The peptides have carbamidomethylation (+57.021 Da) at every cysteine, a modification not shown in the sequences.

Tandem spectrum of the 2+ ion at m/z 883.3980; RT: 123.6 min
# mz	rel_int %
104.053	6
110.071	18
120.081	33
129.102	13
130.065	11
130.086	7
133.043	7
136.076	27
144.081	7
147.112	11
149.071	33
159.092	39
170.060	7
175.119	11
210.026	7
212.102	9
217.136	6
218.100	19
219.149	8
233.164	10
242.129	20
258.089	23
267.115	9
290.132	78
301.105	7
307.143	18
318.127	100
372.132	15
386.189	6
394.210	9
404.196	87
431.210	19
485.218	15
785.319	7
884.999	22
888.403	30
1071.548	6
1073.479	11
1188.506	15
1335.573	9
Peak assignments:
y1 +K 147.112
y2 +C 307.143
y3 +P 404.196
y7 888.403
y10 +GGA 1073.479
y11 +N[+0.9840] 1188.506
y12 +F 1335.573
b2 +WM 318.127
b3 +I 431.210
y1-H2O 129.102
y1-NH3 130.086
a2 290.132
PN internal 212.102
PC internal 258.089
PNC internal 372.132
PNCI internal 485.218
imm(M) 104.053
imm(F) 120.081
imm(C(cam)) 133.043
imm(W) 159.092
Suggested sequence: WMIFN[+0.9840]GGAPNCIPCK
P(correct): 99%
Modifications: deamidation on N5 | Molecular formula: C78H116N20O21S3 | Share of listed intensity explained: 68% | Backbone bonds with an ion: 8 of 14 | Organism: Homo sapiens | Precursor neutral mass: 1764.781 Da | Residues whose order the peaks leave open: W1-M2, G6-A8, P9-I12

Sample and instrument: Taxon: Homo sapiens. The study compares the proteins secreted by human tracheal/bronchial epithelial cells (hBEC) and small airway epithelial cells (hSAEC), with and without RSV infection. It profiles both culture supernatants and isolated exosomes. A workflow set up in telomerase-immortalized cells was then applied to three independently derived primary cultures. enzyme=trypsin. Fragmented by HCD.